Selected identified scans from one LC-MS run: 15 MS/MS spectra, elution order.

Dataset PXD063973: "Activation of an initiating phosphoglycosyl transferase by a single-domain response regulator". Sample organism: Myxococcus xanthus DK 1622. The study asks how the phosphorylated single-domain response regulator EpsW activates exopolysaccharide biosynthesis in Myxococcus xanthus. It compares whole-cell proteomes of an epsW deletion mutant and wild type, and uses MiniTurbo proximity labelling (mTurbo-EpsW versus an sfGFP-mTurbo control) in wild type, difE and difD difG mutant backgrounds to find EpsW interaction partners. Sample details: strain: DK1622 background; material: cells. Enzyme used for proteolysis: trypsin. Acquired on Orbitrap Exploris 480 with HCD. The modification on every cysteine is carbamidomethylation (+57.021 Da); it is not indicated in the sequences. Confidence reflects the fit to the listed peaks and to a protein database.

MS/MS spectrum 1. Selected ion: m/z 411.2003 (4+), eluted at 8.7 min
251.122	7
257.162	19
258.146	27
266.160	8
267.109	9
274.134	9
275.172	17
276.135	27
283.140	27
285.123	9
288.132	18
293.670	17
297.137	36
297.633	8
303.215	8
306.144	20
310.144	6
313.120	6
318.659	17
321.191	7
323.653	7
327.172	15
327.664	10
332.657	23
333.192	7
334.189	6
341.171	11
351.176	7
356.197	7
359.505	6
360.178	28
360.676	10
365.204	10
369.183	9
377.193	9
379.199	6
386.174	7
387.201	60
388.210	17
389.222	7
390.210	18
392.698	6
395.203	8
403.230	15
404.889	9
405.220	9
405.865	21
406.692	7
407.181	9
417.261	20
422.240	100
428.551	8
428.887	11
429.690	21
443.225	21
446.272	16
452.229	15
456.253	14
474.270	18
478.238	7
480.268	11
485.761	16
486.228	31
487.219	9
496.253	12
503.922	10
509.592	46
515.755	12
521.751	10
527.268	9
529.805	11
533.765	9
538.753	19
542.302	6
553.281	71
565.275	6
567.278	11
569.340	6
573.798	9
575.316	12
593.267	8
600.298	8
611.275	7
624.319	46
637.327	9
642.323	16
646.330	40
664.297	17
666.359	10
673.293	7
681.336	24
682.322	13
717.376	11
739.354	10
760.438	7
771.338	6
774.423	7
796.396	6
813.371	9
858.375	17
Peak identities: y3 at 390.210, y4 at 527.268, y6 at 771.338, y6^2+ at 386.174, y7 at 858.375, y7^2+ at 429.690, y8^2+ at 486.228, y9^2+ at 521.751, b2 at 258.146, b4 at 487.219, b5 at 600.298, b6-H2O^2+ at 327.172, b6-NH3^2+ at 327.664, prec-H2O^4+ at 406.692
Possible peptides:
- EKDNIALSDEHNTR, 0.90
Calculated mass: 1640.7754 Da
Error: -2.0 ppm
Matched intensity: 13%
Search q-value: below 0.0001
Organism: Myxococcus xanthus
Measured neutral mass: 1640.772 Da
Further peaks fit a co-eluting peptide: KHETNAMFQK (3+), giving b2 at 266.160, y2 at 275.172, b3 at 395.203, y3 at 422.240, b4 at 496.253, y4 at 553.281, y5 at 624.319, b6 at 681.336

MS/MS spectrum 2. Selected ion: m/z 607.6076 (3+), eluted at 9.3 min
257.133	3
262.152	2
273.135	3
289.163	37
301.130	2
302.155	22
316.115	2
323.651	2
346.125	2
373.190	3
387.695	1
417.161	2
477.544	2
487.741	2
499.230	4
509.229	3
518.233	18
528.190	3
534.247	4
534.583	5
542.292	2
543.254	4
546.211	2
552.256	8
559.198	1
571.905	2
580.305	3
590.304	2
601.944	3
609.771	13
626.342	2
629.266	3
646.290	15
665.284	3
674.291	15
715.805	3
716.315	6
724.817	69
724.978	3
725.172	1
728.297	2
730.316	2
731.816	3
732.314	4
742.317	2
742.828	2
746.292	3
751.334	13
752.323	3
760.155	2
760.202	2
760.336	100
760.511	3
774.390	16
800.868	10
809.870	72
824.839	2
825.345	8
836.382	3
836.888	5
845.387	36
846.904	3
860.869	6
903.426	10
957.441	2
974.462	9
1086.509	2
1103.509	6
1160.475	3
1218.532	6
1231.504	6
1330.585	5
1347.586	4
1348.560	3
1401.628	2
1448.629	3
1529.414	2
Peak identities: y2 at 289.163, y5 at 518.233, y6 at 646.290, y6^2+ at 323.651, y7 at 774.390, y7^2+ at 387.695, y8 at 903.426, y9 at 974.462, y9^2+ at 487.741, y10 at 1103.509, y10^2+ at 552.256, y11 at 1218.532, y11^2+ at 609.771, y12 at 1347.586, y12^2+ at 674.291, y13 at 1448.629, y13^2+ at 724.817, y14^2+ at 760.336, y15^2+ at 809.870, y16^2+ at 845.387, b3 at 302.155, b4 at 373.190, y6-NH3 at 629.266, y9-NH3 at 957.441, y10-H2O^2+ at 543.254, y12-H2O^2+ at 665.284, y13-H2O^2+ at 715.805, y13-NH3^2+ at 716.315, y14-H2O^2+ at 751.334, y15-H2O^2+ at 800.868, y16-H2O^2+ at 836.382, y16-NH3^2+ at 836.888, prec-NH3^3+ at 601.944, int(DEA) at 316.115, int(TED) at 346.125, int(ATED) at 417.161
Possible peptides:
- MAVATEDEAEKQGGDNR, 0.99
Calculated mass: 1819.8007 Da
Error: +0.2 ppm
Matched intensity: 81%
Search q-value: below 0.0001
Organism: Myxococcus xanthus
Measured neutral mass: 1819.801 Da

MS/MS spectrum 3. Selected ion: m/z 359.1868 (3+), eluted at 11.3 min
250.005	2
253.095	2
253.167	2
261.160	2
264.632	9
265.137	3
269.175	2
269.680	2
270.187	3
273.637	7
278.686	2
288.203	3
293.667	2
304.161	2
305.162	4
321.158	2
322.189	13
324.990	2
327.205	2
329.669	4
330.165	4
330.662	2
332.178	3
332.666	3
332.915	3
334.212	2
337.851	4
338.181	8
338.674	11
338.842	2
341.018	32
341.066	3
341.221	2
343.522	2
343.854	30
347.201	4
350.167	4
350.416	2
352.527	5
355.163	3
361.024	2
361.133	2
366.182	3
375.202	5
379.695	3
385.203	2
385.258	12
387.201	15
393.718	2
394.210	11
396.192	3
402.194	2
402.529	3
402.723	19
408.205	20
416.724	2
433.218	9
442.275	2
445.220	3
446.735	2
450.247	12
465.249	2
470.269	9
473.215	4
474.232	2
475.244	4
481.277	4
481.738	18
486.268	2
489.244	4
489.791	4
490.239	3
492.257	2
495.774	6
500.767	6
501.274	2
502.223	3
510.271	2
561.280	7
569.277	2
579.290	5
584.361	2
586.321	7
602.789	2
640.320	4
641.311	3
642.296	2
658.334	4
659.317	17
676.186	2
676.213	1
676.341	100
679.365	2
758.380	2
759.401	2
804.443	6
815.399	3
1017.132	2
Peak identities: y3 at 387.201, y5 at 586.321, y5^2+ at 293.667, y7 at 758.380, y7^2+ at 379.695, y8 at 815.399, y8^2+ at 408.205, y9^2+ at 481.738, b2 at 261.160, b4 at 375.202, b5 at 490.239, b8^2+ at 393.718, b8-NH3^2+ at 385.203
Possible peptides:
- IFGGDAKPDR, 0.90
Calculated mass: 1074.5458 Da
Error: -6.7 ppm
Matched intensity: 15%
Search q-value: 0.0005
Organism: Myxococcus xanthus
Measured neutral mass: 1074.539 Da

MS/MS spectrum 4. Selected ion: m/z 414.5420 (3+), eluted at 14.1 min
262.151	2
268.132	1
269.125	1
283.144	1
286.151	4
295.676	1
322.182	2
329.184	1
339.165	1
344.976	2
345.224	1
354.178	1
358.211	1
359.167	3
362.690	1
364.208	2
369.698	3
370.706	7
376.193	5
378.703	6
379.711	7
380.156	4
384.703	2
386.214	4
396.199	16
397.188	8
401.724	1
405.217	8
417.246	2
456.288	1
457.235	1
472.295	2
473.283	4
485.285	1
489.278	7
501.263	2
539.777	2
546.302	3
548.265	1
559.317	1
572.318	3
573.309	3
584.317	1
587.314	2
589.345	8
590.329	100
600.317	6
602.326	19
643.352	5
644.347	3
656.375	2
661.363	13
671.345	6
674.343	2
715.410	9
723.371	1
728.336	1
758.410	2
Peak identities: y3 at 417.246, y5 at 559.317, y6 at 674.343, y7^2+ at 401.724, y9^2+ at 539.777, y2-H2O at 286.151, y8-H2O^2+ at 457.235, a2 at 283.144
Possible peptides:
- YFEKDAALER, 0.90
Calculated mass: 1240.6088 Da
Error: -3.7 ppm
Matched intensity: 5%
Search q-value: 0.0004
Organism: Myxococcus xanthus
Measured neutral mass: 1240.604 Da

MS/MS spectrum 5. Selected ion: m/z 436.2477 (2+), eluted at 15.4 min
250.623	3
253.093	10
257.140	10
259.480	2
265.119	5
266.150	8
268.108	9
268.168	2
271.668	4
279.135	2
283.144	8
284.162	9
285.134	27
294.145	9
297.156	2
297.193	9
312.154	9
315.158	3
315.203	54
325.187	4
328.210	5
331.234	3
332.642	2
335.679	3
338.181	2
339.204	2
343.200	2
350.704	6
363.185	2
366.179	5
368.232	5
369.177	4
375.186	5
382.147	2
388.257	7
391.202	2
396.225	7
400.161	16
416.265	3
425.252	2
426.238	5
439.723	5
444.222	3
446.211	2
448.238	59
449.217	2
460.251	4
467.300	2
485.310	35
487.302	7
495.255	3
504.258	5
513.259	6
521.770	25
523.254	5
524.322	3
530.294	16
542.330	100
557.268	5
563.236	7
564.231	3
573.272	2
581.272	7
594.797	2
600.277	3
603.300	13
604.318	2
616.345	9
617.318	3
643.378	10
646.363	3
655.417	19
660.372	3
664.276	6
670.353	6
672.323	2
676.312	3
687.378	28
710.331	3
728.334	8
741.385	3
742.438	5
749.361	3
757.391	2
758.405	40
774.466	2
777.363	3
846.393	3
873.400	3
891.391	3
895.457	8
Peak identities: y3 at 331.234, y4 at 388.257, y5 at 485.310, y6 at 542.330, y6^2+ at 271.668, y7 at 655.417, y7^2+ at 328.210, y8 at 742.438, b3-H2O at 312.154, b4-H2O at 369.177, b6-H2O at 523.254, int(IGP) at 268.168, int(IGPG) at 325.187, int(PGLA) at 339.204
Possible peptides:
- ESIGPGLAK, 0.99
Calculated mass: 870.4811 Da
Error: -0.3 ppm
Matched intensity: 26%
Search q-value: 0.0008
Organism: Myxococcus xanthus
Measured neutral mass: 870.481 Da
Further peaks fit a co-eluting peptide: TYFHDISQPAK (3+), giving b2 at 265.119, y3 at 315.203, y5 at 530.294, y6 at 643.378, b5 at 664.276, y7 at 758.405

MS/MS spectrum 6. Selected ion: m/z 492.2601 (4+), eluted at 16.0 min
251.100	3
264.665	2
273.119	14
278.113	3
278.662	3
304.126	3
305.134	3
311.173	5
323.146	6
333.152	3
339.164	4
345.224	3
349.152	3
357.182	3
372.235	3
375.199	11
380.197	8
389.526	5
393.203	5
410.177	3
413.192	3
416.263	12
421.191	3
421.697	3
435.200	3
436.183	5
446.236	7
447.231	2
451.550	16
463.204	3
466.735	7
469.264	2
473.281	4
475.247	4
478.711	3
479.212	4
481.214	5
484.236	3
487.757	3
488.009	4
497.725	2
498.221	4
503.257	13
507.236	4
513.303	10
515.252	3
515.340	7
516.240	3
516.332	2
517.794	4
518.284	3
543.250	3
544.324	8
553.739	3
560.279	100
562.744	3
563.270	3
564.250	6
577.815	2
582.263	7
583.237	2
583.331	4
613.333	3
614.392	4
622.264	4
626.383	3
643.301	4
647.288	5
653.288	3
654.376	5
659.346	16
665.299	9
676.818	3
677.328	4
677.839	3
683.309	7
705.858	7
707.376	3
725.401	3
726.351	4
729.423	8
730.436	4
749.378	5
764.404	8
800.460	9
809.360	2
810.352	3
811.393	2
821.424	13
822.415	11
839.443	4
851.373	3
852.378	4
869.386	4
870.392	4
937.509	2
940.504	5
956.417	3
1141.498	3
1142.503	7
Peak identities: y3 at 345.224, y4 at 416.263, y5 at 515.340, y6 at 614.392, y7 at 729.423, y8 at 800.460, y9 at 937.509, y9^2+ at 469.264, y10^2+ at 517.794, y14^2+ at 705.858, y15^2+ at 749.378, b3 at 372.235, b5^2+ at 278.662, b6 at 613.333, b8^2+ at 393.203, b9^2+ at 466.735, b10^2+ at 515.252, b11^3+ at 389.526, b13^2+ at 676.818, b13^3+ at 451.550, b14^2+ at 726.351, b16^2+ at 811.393, prec-H2O^4+ at 487.757, prec-NH3^4+ at 488.009
Possible peptides:
- RKSPSGGDFPHADVVAVAR, 0.99
Calculated mass: 1965.0181 Da
Error: -3.4 ppm
Matched intensity: 22%
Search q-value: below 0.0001
Organism: Myxococcus xanthus
Measured neutral mass: 1965.011 Da
Further peaks fit a co-eluting peptide: NAHSATTWSGQYVGGAEAR (4+), giving b3 at 323.146, y3 at 375.199, b4 at 410.177, y4 at 446.236, b5 at 481.214, y5 at 503.257, y6 at 560.279, b6 at 582.263, y7 at 659.346, b7 at 683.309, b8 at 869.386, b9 at 956.417, b11 at 1141.498

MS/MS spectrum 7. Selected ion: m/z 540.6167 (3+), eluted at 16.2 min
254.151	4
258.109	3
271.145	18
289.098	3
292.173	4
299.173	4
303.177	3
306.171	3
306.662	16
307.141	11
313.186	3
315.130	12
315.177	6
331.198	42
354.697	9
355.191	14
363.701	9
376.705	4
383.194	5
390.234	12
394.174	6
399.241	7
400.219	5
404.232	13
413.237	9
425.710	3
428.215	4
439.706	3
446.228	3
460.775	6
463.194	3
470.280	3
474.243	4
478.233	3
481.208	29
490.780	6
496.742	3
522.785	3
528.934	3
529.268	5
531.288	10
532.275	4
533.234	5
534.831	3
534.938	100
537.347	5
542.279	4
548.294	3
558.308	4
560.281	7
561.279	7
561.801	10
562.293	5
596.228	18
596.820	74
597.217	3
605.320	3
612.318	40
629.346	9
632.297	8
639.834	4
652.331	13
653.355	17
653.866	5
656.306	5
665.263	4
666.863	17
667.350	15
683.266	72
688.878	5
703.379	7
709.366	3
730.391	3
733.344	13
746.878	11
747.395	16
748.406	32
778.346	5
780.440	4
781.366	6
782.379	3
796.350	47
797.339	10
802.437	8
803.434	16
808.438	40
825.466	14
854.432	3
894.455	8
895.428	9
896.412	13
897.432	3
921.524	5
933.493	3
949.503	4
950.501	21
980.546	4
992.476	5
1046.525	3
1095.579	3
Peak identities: y9 at 980.546, y9^2+ at 490.780, y10 at 1095.579, y10^2+ at 548.294, y11^2+ at 596.820, y13^2+ at 688.878, b4 at 315.130, b5 at 428.215, a5 at 400.219, prec-NH3^3+ at 534.938, int(GEA) at 258.109
Possible peptides:
- GGEALPDTDARPPPVK, 0.90
Calculated mass: 1618.8315 Da
Error: -2.0 ppm
Matched intensity: 20%
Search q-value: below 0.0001
Organism: Myxococcus xanthus
Measured neutral mass: 1618.828 Da

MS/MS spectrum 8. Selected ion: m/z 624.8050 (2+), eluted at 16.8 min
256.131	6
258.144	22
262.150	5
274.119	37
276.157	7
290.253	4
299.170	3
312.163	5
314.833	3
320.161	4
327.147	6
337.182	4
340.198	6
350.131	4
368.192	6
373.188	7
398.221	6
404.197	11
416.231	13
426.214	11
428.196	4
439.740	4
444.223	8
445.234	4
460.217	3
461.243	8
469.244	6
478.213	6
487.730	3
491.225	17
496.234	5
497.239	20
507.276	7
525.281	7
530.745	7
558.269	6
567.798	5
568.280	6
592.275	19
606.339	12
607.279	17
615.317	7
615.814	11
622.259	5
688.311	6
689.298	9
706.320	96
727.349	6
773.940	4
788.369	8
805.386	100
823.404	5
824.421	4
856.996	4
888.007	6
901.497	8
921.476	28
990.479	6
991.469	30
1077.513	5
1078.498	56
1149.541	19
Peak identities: y3 at 404.197, y4 at 491.225, y5 at 592.275, y6 at 706.320, y7 at 805.386, y8 at 991.469, y8^2+ at 496.234, y9 at 1078.498, y10 at 1149.541, b3 at 258.144, b4 at 444.223, y6-H2O at 688.311, y6-NH3 at 689.298, y7-NH3 at 788.369, y8-NH3^2+ at 487.730, y9-H2O^2+ at 530.745, b4-H2O at 426.214, b5-H2O at 525.281, a4 at 416.231, int(SW) at 274.119, int(SWV) at 373.188
Possible peptides:
- VASWVNTSCPK, 0.99
Calculated mass: 1247.5969 Da
Error: -1.1 ppm
Matched intensity: 64%
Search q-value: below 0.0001
Organism: Myxococcus xanthus
Measured neutral mass: 1247.595 Da
Further peaks fit a co-eluting peptide: TGPAPLSYGQTR (2+), giving b3 at 256.131, y4 at 461.243, y7 at 824.421, y8 at 921.476

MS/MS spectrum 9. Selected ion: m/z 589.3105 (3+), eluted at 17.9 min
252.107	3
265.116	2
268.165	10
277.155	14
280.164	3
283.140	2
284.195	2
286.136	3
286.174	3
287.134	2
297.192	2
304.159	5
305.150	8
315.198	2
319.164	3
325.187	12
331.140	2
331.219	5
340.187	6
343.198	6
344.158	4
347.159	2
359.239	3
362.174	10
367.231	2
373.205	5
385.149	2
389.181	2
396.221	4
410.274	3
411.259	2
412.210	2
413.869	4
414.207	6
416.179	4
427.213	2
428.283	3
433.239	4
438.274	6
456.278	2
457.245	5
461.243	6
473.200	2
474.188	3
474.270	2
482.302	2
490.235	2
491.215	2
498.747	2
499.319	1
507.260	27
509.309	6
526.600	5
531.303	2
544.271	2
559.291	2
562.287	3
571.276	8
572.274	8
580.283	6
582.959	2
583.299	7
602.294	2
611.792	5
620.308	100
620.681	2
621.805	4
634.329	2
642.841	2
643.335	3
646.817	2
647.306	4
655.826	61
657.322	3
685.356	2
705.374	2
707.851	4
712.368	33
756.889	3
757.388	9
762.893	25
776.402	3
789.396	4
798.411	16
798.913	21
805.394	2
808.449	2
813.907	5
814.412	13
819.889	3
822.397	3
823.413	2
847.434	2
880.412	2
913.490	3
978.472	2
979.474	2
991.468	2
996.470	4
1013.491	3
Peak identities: y2 at 331.219, y4 at 531.303, y9^2+ at 507.260, y11^2+ at 620.308, y12^2+ at 655.826, y13^2+ at 712.368, y14^2+ at 762.893, y15^2+ at 798.411, b4 at 343.198, b5 at 456.278, y7-H2O^2+ at 414.207, y9-NH3^2+ at 498.747, y11-NH3^2+ at 611.792, y12-H2O^2+ at 646.817, y12-NH3^2+ at 647.306, b4-H2O at 325.187, b5-H2O at 438.274, b6-H2O at 509.309, a5 at 428.283, int(LAT-H2O) at 268.165, int(PAN) at 283.140, int(LAT) at 286.174, y15^2+ 13C at 798.913
Possible peptides:
- GLATLAPEPANAEAERR, 0.99
Calculated mass: 1764.9119 Da
Error: -1.2 ppm
Matched intensity: 57%
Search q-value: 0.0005
Organism: Myxococcus xanthus
Measured neutral mass: 1764.910 Da

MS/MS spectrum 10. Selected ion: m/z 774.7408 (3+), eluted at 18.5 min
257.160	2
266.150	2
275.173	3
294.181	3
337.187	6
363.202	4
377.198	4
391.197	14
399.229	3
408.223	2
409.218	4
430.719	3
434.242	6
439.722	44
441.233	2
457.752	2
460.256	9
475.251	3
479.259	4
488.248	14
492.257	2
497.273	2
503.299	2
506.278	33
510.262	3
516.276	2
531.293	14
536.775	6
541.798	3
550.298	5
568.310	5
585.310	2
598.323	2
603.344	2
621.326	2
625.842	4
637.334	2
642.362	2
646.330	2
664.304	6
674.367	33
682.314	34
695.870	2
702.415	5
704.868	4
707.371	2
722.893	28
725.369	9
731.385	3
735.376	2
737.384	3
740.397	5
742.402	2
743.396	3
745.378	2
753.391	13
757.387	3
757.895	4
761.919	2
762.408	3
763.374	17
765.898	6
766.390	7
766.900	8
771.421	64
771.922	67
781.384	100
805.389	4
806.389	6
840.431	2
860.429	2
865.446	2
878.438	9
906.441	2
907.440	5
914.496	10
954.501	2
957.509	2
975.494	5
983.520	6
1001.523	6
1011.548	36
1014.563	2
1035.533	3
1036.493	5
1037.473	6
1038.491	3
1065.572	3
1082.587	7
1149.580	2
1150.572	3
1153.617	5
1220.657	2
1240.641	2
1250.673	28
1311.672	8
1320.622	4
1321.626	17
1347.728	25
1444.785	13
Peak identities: y2 at 275.173, y4 at 475.251, y5 at 603.344, y6 at 702.415, y8 at 914.496, y8^2+ at 457.752, y9 at 1011.548, y9^2+ at 506.278, y10 at 1082.587, y10^2+ at 541.798, y11 at 1153.617, y12 at 1250.673, y12^2+ at 625.842, y13 at 1347.728, y13^2+ at 674.367, y14 at 1444.785, y14^2+ at 722.893, y15^2+ at 771.421, y19^2+ at 957.509, b4 at 409.218, b5 at 510.262, b7 at 682.314, b8 at 781.384, b8^2+ at 391.197, b9 at 878.438, b9^2+ at 439.722, b10 at 975.494, b10^2+ at 488.248, b11^2+ at 536.775, b12^2+ at 585.310, b13 at 1240.641, b14 at 1311.672, b15^2+ at 704.868, b16^2+ at 753.391, b18^2+ at 860.429, y2-H2O at 257.160, y9-H2O^2+ at 497.273, y10-NH3 at 1065.572, y11-H2O^2+ at 568.310, y15-H2O^2+ at 762.408, b5-H2O at 492.257, b7-H2O at 664.304, b8-H2O at 763.374, b9-H2O^2+ at 430.719, int(PPA) at 266.150, int(VPP) at 294.181, int(PPAA) at 337.187, int(PPPA) at 363.202, int(PPPAA) at 434.242, int(PPPPA) at 460.256, int(PPPPAA) at 531.293, y15^2+ 13C at 771.922
Possible peptides:
- HASLTGDVPPPPAAPPDVKAEQK, 0.99
Calculated mass: 2321.2016 Da
Error: -0.4 ppm
Matched intensity: 80%
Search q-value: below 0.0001
Organism: Myxococcus xanthus
Measured neutral mass: 2321.201 Da

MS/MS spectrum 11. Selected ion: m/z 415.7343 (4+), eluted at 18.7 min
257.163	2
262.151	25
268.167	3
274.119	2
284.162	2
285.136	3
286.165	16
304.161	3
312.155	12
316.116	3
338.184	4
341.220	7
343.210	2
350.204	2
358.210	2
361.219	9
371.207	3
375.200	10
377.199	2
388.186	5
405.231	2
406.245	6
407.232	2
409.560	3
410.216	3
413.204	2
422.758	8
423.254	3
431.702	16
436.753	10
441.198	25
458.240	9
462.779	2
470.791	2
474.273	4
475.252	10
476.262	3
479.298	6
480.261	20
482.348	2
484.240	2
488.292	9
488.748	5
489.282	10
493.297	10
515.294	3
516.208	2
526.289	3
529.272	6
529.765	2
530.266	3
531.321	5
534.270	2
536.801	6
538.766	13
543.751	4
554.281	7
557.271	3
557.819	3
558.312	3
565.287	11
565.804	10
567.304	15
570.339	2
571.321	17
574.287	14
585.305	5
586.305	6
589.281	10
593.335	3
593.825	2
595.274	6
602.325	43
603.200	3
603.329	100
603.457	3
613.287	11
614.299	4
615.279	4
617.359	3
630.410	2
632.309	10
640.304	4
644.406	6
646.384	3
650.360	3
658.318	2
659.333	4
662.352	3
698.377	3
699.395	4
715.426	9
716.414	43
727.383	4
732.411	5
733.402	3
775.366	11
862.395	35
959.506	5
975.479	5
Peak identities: y2 at 262.151, y3 at 361.219, y12^2+ at 715.426, y12^4+ at 358.210, b4 at 515.294, b7^2+ at 436.753, b8^2+ at 493.297, b9^2+ at 557.819, b10^2+ at 593.335, b11^2+ at 650.360, y3-H2O at 343.210, y4-NH3 at 458.240, y5-NH3 at 529.272, y6-NH3 at 658.318, b6-H2O^2+ at 371.207
Possible peptides:
- TERKPFLLEANVSR, 0.90
Calculated mass: 1658.9104 Da
Error: -1.4 ppm
Matched intensity: 13%
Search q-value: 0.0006
Organism: Myxococcus xanthus
Measured neutral mass: 1658.908 Da
Further peaks fit a co-eluting peptide: VATLSWNHYR (3+), giving y2 at 338.184, y4 at 589.281, y5 at 775.366, y6 at 862.395, y7 at 975.479

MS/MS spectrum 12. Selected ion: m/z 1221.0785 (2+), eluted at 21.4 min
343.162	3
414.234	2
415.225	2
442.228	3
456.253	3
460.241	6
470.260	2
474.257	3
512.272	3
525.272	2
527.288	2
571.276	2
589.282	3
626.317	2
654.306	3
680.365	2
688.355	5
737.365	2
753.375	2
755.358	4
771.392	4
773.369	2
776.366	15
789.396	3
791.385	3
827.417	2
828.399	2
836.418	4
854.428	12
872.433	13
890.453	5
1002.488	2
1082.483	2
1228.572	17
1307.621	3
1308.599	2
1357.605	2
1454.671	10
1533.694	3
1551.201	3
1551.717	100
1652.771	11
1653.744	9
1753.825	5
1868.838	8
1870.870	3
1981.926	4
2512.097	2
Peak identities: y4 at 470.260, y5 at 527.288, y10 at 1002.488, y12 at 1228.572, y13 at 1357.605, y14 at 1454.671, y15 at 1551.717, y15^2+ at 776.366, y16 at 1652.771, y17 at 1753.825, y18 at 1868.838, y19 at 1981.926, b5 at 460.241, b7 at 688.355, b8 at 789.396, b9 at 890.453, y15-H2O at 1533.694, b4-H2O at 343.162, b5-H2O at 442.228, b8-H2O at 771.392, b9-H2O at 872.433
Possible peptides:
- VSSSVLDTTPPEPETGDTTGPKPE, 0.90
Calculated mass: 2440.1493 Da
Error: -2.8 ppm
Matched intensity: 73%
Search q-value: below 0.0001
Organism: Myxococcus xanthus
Measured neutral mass: 2440.142 Da

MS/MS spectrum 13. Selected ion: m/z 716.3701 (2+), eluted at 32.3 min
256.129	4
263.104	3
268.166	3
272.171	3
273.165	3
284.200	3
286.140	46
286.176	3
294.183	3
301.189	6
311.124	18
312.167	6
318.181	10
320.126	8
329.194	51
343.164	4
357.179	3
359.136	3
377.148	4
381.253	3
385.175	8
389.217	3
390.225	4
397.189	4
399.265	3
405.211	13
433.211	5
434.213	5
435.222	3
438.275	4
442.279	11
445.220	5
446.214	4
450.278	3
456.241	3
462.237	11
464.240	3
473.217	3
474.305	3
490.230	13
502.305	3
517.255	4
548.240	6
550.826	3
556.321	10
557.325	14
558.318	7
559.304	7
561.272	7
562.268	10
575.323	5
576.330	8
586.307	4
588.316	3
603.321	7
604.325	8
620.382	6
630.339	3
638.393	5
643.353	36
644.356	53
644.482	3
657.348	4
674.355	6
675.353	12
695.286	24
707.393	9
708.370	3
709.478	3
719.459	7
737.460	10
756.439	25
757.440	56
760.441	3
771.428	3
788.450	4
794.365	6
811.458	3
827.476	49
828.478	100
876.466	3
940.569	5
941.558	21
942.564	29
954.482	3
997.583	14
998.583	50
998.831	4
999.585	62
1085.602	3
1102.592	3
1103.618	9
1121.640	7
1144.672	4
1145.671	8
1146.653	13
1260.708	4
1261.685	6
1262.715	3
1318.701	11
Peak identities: y2 at 311.124, y6 at 695.286, y7 at 794.365, b5 at 438.275, b7 at 638.393, b8 at 737.460, b12 at 1121.640, b7-H2O at 620.382, b8-H2O at 719.459, b12-H2O at 1103.618
Possible peptides:
- GLGPITVVPASEYE, 0.90
Calculated mass: 1430.7293 Da
Error: -2.6 ppm
Matched intensity: 9%
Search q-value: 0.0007
Organism: Myxococcus xanthus
Measured neutral mass: 1430.726 Da
Further peaks fit a co-eluting peptide: LGDFGLALSNLPGR (2+), giving b3 at 286.140, y3 at 329.194, b4 at 433.211, y4 at 442.279, y5 at 556.321, b6 at 603.321, y6 at 643.353, b7 at 674.355, y7 at 756.439, y8 at 827.476, y9 at 940.569, y10 at 997.583

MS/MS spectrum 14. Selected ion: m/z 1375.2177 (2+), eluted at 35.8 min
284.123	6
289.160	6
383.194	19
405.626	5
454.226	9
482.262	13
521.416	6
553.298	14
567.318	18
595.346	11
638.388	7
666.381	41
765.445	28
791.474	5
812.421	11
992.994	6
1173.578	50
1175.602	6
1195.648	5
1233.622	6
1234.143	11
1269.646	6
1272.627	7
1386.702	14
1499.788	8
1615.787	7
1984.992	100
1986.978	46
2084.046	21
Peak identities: y3 at 289.160, y11 at 1173.578, y12 at 1272.627, y13 at 1386.702, y14 at 1499.788, y19 at 1984.992, y19^2+ at 992.994, y20 at 2084.046, y24^2+ at 1233.622, b6 at 567.318, b7 at 666.381, b8 at 765.445, a7 at 638.388, int(APD) at 284.123, int(VAPD) at 383.194, int(PDAVV) at 482.262
Possible peptides:
- LVAPDAVVPSSVDLNVPDTLTLEDGGR, 0.90
Calculated mass: 2748.4182 Da
Error: +1.0 ppm
Matched intensity: 71%
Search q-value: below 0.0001
Organism: Myxococcus xanthus
Measured neutral mass: 2748.421 Da

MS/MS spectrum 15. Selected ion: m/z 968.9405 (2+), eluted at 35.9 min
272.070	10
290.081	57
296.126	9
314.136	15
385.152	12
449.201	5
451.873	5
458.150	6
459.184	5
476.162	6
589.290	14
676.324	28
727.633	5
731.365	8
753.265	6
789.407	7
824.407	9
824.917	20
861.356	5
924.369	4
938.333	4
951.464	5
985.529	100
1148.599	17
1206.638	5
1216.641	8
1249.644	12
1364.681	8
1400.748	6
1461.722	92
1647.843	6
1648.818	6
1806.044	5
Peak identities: y4 at 589.290, y5 at 676.324, y6 at 789.407, y8 at 985.529, y9 at 1148.599, y10 at 1249.644, y11 at 1364.681, y12 at 1461.722, y12^2+ at 731.365, y13^2+ at 824.407, b2 at 290.081, b3 at 476.162, b2-H2O at 272.070, b3-H2O at 458.150, int(PDT-H2O) at 296.126, int(PDT) at 314.136
Possible peptides:
- ECWPDTYPVISPWMR, 0.99
Calculated mass: 1935.8648 Da
Error: +0.9 ppm
Matched intensity: 78%
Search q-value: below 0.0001
Organism: Myxococcus xanthus
Measured neutral mass: 1935.866 Da